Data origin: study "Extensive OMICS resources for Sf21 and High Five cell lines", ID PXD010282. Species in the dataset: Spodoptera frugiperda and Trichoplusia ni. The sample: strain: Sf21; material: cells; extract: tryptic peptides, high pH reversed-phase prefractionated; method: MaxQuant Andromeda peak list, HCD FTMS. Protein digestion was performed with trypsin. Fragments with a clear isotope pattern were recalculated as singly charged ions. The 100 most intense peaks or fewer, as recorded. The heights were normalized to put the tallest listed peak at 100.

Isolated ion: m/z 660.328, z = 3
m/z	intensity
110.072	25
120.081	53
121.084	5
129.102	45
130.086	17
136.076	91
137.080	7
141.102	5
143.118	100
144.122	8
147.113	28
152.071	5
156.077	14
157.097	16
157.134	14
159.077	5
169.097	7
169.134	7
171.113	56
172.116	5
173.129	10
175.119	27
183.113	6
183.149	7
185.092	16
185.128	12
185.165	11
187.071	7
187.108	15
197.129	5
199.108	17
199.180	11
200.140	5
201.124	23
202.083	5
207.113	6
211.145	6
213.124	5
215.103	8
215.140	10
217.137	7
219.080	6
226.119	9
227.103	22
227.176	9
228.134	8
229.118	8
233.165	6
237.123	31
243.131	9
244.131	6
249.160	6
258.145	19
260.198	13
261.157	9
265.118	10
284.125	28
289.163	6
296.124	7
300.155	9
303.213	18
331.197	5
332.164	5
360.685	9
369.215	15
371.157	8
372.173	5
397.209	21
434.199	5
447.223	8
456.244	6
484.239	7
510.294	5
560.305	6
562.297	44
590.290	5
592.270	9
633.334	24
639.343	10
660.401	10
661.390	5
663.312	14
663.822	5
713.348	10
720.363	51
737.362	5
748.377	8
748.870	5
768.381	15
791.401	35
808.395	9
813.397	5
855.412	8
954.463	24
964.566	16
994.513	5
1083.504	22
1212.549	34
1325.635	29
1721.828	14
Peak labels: 129.102 y1-H2O; 130.086 y1-NH3; 136.076 immonium Y; 137.080 immonium Y isotope; 143.118 a2; 144.122 a2 isotope; 147.113 y1; 157.097 int SP-CO; 159.077 int AS; 171.113 b2; 172.116 b2 isotope; 173.129 int IS-CO; 183.113 int IS-H2O; 185.092 int SP; 187.071 int EG; 199.108 int PE-CO; 199.180 int IL-CO; 201.124 int IS; 227.103 int PE; 227.176 int IL; 258.145 b3; 284.125 int PEG; 300.155 int EGI; 303.213 y2; 360.685 y7++; 371.157 int SPEG; 372.173 int LEE; 397.209 int PEGI; 456.244 a5; 484.239 b5; 510.294 int PEGIL; 562.297 y5; 633.334 y6; 663.312 y12++; 720.363 y7; 748.377 y14++; 791.401 y8; 954.463 y9; 1083.504 y10; 1212.549 y11; 1325.635 y12; 1721.828 y16
Candidates:
1. GISPEGILEEYASAGSDRK - secure, 99%
Molecular formula: C84H135N23O32
Matched intensity: 62%
Bonds covered: 13 of 18
Measured neutral mass: 1977.962 Da
Specificity: one end was not made by the enzyme